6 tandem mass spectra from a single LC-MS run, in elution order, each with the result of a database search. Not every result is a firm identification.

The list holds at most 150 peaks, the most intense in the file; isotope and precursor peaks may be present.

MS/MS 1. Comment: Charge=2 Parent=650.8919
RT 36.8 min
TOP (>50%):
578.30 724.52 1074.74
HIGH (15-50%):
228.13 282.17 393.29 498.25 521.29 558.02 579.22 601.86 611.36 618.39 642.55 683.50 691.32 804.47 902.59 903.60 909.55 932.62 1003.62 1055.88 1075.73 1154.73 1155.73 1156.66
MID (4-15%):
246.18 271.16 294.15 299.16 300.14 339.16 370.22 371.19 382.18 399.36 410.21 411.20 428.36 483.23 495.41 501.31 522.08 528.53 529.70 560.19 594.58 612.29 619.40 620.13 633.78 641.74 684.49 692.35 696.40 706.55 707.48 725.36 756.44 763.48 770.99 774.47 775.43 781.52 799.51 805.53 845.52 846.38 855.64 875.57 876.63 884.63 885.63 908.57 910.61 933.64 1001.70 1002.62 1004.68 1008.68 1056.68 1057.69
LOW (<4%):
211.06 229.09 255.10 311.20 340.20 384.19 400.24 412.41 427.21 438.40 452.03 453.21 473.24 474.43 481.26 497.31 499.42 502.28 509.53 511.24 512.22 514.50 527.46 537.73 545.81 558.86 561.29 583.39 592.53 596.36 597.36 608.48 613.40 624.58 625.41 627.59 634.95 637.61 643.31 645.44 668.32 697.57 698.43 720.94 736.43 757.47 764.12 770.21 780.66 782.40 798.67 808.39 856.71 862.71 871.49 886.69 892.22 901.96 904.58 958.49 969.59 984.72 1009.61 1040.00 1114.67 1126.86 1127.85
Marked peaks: 228.13 is y2-H2O, 246.18 is y2, 282.17 is b3-H2O, 393.29 is y3, 399.36 is b4, 400.24 is b4 isotope, 428.36 is a5, 438.40 is b5-H2O, 501.31 is y9 2+, 521.29 is y4, 527.46 is b6, 528.53 is b10 2+, 558.02 is y10 2+, 578.30 is b11 2+, 618.39 is y5, 683.50 is b7, 684.49 is b7 isotope, 763.48 is b8-NH3, 774.47 is y6, 845.52 is y7, 846.38 is y7 isotope, 902.59 is y8, 903.60 is y8 isotope, 908.57 is b9, 1001.70 is y9, 1114.67 is y10, 1154.73 is b11
Likeliest peptide: VSIVGARPQFVK
Match probability: 0.99
Not ruled out: -
Theoretical neutral mass: 1299.7663 Da; Intensity explained: 33%; Bond coverage: 10 of 11; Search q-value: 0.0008

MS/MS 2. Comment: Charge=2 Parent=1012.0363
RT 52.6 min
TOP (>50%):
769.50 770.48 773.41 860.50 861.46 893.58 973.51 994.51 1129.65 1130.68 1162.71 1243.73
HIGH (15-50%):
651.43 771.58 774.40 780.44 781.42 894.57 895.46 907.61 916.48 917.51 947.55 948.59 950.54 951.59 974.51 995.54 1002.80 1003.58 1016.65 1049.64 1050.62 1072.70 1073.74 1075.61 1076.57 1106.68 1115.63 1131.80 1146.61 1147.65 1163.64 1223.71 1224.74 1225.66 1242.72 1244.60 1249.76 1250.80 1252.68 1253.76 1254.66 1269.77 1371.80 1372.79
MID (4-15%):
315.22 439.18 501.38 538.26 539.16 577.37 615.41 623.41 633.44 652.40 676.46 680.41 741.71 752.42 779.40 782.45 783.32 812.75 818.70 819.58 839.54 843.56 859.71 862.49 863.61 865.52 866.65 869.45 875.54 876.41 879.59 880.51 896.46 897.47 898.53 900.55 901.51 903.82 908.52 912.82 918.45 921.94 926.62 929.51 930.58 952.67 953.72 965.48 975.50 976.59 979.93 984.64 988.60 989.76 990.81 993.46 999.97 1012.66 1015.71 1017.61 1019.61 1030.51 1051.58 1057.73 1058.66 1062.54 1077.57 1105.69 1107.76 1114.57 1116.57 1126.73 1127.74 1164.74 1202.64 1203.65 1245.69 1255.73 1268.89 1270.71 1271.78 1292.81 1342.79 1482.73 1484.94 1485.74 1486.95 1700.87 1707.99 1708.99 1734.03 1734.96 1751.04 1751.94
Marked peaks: 315.22 is y3, 439.18 is b4, 538.26 is b5, 623.41 is a6, 633.44 is b6-H2O, 651.43 is b6, 652.40 is b6 isotope, 676.46 is y6, 752.42 is a7, 773.41 is y7, 774.40 is y7 isotope, 780.44 is b7, 781.42 is b7 isotope, 860.50 is y8, 861.46 is y8 isotope, 865.52 is a8, 875.54 is b8-H2O, 893.58 is b8, 894.57 is b8 isotope, 950.54 is b9, 973.51 is y9, 974.51 is y9 isotope, 1002.80 is parent-H2O 2+, 1049.64 is b10, 1050.62 is b10 isotope, 1072.70 is y10, 1073.74 is y10 isotope, 1129.65 is y11, 1130.68 is y11 isotope, 1162.71 is b11, 1163.64 is b11 isotope, 1242.72 is y12, 1249.76 is b12, 1250.80 is b12 isotope, 1371.80 is y13, 1484.94 is y14, 1485.74 is y14 isotope, 1707.99 is b16
Likeliest peptide: ATHEVLEIGVISPEMTPAK with an M+1 precursor
Match probability: 0.99
Not ruled out: -
Theoretical neutral mass: 2021.0503 Da; Intensity explained: 42%; Bond coverage: 11 of 18; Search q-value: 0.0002

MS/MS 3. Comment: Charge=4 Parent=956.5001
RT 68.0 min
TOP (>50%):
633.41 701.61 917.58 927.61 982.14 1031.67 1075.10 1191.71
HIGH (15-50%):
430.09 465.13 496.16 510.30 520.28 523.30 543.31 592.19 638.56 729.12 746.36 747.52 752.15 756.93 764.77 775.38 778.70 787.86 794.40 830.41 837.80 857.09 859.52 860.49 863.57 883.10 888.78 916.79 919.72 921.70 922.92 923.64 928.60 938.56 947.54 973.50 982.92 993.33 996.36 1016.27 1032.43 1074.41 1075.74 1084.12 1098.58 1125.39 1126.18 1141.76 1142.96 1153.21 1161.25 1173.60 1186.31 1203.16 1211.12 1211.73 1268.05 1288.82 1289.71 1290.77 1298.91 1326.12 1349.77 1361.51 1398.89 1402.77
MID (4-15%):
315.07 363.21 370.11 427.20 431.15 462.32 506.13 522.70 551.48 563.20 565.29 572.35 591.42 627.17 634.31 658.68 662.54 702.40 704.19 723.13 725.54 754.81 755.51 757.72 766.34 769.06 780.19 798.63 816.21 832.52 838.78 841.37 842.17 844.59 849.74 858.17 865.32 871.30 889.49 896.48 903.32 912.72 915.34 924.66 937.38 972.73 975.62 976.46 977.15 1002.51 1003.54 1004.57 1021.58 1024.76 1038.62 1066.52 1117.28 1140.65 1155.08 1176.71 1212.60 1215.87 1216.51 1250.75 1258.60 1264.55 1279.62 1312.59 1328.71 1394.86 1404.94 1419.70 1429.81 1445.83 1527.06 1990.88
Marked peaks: 465.13 is b4, 633.41 is b6, 634.31 is b6 isotope, 701.61 is b13 2+, 746.36 is b7, 752.15 is b14 2+, 755.51 is y6-H2O, 787.86 is b15 2+, 830.41 is y7, 859.52 is b8, 860.49 is b8 isotope, 917.58 is y15 2+, 927.61 is y8, 928.60 is y8 isotope, 982.14 is y16 2+, 1031.67 is y17 2+, 1075.10 is y18 2+, 1125.39 is y19 2+, 1161.25 is y20 2+, 1173.60 is b11, 1191.71 is y32 3+, 1211.73 is y21 2+, 1288.82 is b12, 1289.71 is b12 isotope, 1326.12 is y23 2+, 1361.51 is y24 2+, 1394.86 is y12
Likeliest peptide: HIDVPALLDQADLTATSVEPWRPQ[+0.9840]QLPGGLQHYR
Match probability: 0.35
Not ruled out: HIDVPALLDQADLTATSVEPWRPQQ[+0.9840]LPGGLQHYR (confidence 0.35); HIDVPALLDQADLTATSVEPWRPQQLPGGLQ[+0.9840]HYR (confidence 0.10)
The doubt is over which residue is modified.

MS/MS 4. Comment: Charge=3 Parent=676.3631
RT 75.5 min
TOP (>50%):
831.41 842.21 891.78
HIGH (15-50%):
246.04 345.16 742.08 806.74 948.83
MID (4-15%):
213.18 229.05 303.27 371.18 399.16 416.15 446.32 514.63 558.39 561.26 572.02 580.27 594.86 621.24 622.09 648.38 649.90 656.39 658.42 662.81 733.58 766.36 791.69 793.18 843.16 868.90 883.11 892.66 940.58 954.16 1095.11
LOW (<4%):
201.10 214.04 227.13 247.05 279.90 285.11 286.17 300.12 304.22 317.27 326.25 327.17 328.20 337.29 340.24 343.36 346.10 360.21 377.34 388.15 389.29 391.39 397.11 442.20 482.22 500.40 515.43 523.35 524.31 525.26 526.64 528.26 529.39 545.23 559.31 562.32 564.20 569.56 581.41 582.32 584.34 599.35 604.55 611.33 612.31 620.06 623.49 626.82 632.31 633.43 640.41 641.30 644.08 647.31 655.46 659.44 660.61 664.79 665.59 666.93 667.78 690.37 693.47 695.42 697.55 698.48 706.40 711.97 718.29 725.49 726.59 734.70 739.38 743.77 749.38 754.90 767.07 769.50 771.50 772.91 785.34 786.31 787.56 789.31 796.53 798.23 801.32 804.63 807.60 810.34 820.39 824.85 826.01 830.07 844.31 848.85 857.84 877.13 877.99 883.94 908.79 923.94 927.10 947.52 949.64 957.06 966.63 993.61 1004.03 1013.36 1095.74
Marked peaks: 246.04 is b2, 345.16 is b3, 416.15 is b4, 545.23 is b5, 558.39 is y5, 572.02 is y10 2+, 621.24 is b11 2+ or y11 2+, 742.08 is y13 2+, 806.74 is y14 2+, 842.21 is y15 2+, 891.78 is y16 2+, 948.83 is y17 2+
Likeliest peptide: MNVAEQLVN[+0.9840]QLLDAGVRR
Match probability: 0.45
Not ruled out: MNVAEQLVNQ[+0.9840]LLDAGVRR (confidence 0.40)
The doubt is over which residue is modified.

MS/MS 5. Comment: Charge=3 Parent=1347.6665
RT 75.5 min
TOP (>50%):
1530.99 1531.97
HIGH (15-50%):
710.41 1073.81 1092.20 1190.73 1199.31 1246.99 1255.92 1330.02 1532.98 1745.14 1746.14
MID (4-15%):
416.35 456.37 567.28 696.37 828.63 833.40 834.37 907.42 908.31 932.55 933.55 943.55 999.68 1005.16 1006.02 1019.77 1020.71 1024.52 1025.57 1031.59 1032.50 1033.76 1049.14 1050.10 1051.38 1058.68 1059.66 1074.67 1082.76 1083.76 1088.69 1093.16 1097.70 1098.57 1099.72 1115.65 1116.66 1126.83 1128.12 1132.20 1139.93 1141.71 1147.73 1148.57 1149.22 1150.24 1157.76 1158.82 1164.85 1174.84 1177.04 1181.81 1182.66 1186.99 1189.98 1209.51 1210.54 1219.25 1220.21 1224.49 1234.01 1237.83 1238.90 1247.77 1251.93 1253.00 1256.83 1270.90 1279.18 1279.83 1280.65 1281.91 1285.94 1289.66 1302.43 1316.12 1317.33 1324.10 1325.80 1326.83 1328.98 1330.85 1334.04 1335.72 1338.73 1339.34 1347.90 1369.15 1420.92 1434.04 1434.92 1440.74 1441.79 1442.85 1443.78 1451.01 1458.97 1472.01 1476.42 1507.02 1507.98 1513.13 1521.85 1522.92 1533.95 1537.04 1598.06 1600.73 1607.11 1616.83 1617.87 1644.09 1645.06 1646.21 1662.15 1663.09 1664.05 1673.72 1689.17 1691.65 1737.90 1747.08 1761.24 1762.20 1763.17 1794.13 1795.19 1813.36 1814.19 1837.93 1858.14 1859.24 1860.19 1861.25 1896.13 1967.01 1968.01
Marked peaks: 416.35 is y4, 567.28 is b5, 696.37 is b6, 828.63 is y8, 943.55 is y9, 1058.68 is y10, 1059.66 is y10 isotope, 1083.76 is b19-H2O 2+, 1098.57 is b10, 1149.22 is b20 2+, 1157.76 is y11, 1158.82 is y11 isotope, 1190.73 is b21-H2O 2+ or y32-H2O 3+, 1246.99 is b22-H2O 2+, 1255.92 is b22 2+, 1270.90 is y12, 1434.04 is y13 or b25-H2O 2+, 1442.85 is b25 2+, 1530.99 is y14, 1531.97 is y14 isotope, 1537.04 is y27 2+, 1600.73 is b14-NH3, 1644.09 is y15, 1645.06 is y15 isotope, 1673.72 is y30 2+, 1745.14 is y16, 1746.14 is y16 isotope, 1813.36 is b32 2+, 1858.14 is y17, 1859.24 is y17 isotope
Likeliest peptide: NDHSIETATEFN[+0.9840]QEHDDAQITLPYLVDDALIDGLVK
Match probability: 0.55
Not ruled out: NDHSIETATEFNQ[+0.9840]EHDDAQITLPYLVDDALIDGLVK (confidence 0.15); NDHSIETATEFNQEHDDAQ[+0.9840]ITLPYLVDDALIDGLVK (confidence 0.15)

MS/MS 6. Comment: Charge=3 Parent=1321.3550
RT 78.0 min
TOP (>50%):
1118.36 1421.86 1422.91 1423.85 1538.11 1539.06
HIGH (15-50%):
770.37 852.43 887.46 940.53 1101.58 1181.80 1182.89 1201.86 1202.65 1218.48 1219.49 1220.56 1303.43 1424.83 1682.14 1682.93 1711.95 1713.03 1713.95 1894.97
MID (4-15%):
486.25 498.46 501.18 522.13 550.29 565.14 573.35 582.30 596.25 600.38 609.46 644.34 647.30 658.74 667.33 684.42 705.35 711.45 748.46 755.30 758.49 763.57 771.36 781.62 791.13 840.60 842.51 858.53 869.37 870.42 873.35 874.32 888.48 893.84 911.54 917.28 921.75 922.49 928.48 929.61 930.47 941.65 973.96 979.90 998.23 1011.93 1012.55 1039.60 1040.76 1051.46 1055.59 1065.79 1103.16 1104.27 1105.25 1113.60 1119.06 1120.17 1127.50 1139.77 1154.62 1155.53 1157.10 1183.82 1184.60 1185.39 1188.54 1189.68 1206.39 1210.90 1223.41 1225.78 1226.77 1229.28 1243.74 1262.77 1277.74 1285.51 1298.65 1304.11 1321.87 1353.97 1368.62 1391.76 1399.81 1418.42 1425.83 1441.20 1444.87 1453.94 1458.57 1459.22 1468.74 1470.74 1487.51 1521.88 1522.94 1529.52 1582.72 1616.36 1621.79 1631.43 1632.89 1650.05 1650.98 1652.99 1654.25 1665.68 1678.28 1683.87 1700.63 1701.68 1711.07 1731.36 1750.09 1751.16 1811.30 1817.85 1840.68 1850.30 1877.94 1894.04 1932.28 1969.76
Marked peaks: 501.18 is b5, 600.38 is b6, 644.34 is y6-H2O, 869.37 is b8-H2O or y25-H2O 3+, 887.46 is b8, 888.48 is b8 isotope, 1011.93 is y19 2+, 1055.59 is b10, 1118.36 is y21 2+, 1154.62 is y33 3+, 1181.80 is y10, 1219.49 is y23 2+, 1225.78 is b12, 1226.77 is b12 isotope, 1368.62 is y26 2+, 1391.76 is b14-H2O, 1418.42 is y27 2+, 1453.94 is y28 2+, 1459.22 is b29 2+, 1468.74 is y13, 1538.11 is y30 2+, 1731.36 is y33 2+, 1894.04 is b37 2+
Likeliest peptide: DSLNAVTWPAAVIADSDPDAVIATVTADHIIRPVSGFR with an M+1 precursor
Match probability: 0.90
Not ruled out: -
Theoretical neutral mass: 3960.0381 Da; Intensity explained: 22%; Bond coverage: 13 of 37; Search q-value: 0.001

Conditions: The biological source of the sample is Cutibacterium granulosum DSM 20700. Proteolysis was carried out with trypsin. Instrument: Orbitrap Fusion Lumos; fragmentation: CID. MS2 resolution: low (0.5 m/z tolerance).